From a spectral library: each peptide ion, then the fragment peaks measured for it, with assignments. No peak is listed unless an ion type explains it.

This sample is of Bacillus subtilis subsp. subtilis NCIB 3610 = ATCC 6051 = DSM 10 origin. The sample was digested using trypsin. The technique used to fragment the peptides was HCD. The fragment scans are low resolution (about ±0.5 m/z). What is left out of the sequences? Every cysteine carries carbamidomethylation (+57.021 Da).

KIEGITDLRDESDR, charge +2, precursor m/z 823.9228
[214.23,573] = a2
[224.15,658] = b2-H2O
[273.12,777] = y2-NH3
[371.22,1437] = b3
[377.17,2186] = y3
[411.29,600] = b4-NH3
[445.72,2610] = y7²⁺
[488.14,1318] = y4-H2O
[506.35,5113] = y4
[603.15,612] = y5-H2O
[621.31,2014] = y5
[638.78,5876] = y11²⁺
[703.50,2740] = y12²⁺
[757.37,3657] = b7
[758.35,1277] = b7+i
[759.97,2385] = y13²⁺
[815.05,10000] = precursor-H2O²⁺
[872.33,830] = y7-H2O
[890.26,1822] = y7
[988.31,641] = y8-NH3
[1026.41,644] = b9
[1141.56,2484] = b10
[1142.45,1296] = b10+i
Probability correct: 99%

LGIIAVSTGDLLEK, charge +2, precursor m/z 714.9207
[258.10,1638] = y2-H2O
[284.18,10000] = b3
[369.18,2330] = a4
[388.13,3476] = y7²⁺
[440.29,2234] = a5
[468.24,2392] = b5
[502.19,1614] = y4
[549.37,2370] = b6-H2O
[775.30,2088] = y7
[862.38,5278] = y8
[961.33,2910] = y9
[1032.47,2570] = y10
Probability correct: 99%

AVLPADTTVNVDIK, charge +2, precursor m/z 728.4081
[260.18,4465] = y2
[284.11,6248] = b3
[586.89,10000] = y11²⁺
[643.30,2385] = y12²⁺
[687.35,2971] = y6
[719.46,1662] = precursor-H2O²⁺
[788.34,1849] = y7
[889.54,3599] = y8
[1004.33,4099] = y9
[1075.51,4045] = y10
[1076.48,1888] = y10+i
[1172.56,7500] = y11
[1173.53,4216] = y11+i
Probability correct: 99%